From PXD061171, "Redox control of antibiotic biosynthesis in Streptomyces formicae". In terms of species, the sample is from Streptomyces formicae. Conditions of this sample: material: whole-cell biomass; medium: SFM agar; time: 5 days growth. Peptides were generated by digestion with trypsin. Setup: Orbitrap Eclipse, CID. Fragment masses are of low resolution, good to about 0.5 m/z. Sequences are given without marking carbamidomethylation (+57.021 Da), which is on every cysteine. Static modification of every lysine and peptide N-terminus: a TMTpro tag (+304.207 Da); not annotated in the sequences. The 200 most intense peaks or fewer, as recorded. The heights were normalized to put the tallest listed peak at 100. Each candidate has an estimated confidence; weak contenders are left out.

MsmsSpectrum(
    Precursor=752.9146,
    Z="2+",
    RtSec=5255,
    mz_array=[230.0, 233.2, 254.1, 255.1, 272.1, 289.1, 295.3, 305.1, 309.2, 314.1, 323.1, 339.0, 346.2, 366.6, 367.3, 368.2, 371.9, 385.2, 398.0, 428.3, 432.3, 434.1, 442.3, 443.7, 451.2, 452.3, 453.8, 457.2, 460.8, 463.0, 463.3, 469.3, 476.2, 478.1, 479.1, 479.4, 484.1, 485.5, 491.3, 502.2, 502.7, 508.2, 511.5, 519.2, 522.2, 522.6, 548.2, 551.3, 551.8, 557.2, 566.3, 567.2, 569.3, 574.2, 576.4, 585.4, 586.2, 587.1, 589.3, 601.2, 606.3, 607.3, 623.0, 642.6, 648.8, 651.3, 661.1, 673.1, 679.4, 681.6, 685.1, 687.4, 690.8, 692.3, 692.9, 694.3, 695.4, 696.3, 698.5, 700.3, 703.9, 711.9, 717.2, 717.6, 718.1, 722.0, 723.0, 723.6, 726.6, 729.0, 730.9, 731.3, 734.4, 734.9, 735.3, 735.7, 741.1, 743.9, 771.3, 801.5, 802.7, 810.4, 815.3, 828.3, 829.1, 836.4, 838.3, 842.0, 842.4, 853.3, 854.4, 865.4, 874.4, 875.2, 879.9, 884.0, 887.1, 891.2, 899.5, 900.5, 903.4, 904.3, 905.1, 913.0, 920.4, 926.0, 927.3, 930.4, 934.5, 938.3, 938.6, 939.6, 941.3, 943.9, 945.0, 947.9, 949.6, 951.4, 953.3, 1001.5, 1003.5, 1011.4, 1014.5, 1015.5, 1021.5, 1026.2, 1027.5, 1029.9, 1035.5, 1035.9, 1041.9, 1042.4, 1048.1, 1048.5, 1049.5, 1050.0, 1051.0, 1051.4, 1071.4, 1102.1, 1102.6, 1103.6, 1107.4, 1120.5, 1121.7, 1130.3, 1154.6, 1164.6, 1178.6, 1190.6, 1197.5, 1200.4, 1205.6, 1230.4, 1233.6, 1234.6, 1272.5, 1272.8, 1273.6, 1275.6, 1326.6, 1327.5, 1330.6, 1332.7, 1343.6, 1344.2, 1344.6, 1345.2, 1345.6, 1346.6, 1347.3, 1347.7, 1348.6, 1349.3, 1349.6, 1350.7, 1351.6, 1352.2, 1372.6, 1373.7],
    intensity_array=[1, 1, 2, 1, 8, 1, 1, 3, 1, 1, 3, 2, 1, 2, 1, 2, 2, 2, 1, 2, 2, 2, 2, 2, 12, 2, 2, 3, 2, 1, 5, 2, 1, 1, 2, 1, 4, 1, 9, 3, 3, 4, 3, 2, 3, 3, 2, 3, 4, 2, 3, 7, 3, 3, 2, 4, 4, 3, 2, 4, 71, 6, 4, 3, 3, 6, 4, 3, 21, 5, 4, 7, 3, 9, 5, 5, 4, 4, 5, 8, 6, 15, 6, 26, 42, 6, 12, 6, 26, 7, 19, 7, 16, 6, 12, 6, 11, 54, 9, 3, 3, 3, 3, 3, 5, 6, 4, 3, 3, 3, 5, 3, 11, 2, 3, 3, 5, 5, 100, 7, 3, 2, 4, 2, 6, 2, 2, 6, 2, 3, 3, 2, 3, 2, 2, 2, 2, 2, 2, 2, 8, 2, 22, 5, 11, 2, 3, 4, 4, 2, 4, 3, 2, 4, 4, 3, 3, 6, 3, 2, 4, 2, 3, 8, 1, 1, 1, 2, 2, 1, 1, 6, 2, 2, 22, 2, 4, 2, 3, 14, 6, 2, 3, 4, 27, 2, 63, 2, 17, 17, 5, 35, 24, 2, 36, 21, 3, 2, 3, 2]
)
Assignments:
  899.5 y8
  606.3 b2
  743.9 precursor-H2O++
  1233.6 b8
  1014.5 y9
  734.4 b4
  1021.5 b6
  491.3 b1
  771.3 y6
  1120.5 b7
  1003.5 b6-H2O
  272.1 y2
  900.5 y8 isotope
  920.4 b5
  607.3 b2 isotope
  463.3 a1
  1015.5 y9 isotope
  1102.6 b7-H2O
  585.4 y5
  842.4 y7
  1330.6 b9
  385.2 y3
  1234.6 b8 isotope
  1103.6 b7-H2O isotope
  1121.7 b7 isotope
Best hit: WDGAWTVIPR [99%]
Modifications: only the fixed ones
Molecular formula: C65[13C]7H106N16[15N]2O17
Backbone bonds with an ion: 9 of 9
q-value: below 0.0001
Protein's organism: Streptomyces formicae
Order not fixed by the main ion series: none